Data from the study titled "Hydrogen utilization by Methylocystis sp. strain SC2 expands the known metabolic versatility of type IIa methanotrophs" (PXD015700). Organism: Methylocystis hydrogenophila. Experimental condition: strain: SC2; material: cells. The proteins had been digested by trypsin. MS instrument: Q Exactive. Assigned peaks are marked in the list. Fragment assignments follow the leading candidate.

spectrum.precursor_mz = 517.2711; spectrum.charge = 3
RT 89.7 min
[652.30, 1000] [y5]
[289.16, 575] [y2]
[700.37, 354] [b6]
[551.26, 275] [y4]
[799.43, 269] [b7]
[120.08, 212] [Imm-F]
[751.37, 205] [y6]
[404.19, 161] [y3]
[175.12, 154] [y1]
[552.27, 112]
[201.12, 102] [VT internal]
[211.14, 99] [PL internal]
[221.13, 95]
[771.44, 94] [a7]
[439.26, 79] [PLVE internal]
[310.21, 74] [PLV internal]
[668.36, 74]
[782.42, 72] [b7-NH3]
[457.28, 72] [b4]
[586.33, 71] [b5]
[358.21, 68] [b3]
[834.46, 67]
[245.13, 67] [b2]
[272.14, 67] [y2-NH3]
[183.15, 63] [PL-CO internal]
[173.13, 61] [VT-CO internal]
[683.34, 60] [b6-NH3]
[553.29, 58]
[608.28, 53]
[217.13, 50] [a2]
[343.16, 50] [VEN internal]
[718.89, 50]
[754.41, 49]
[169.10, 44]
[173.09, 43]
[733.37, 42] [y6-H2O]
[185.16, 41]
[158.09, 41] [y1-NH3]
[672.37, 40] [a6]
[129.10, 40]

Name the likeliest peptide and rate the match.
  FPLVENVVTFDNR (0.98)

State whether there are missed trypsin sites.
Missed sites: 0.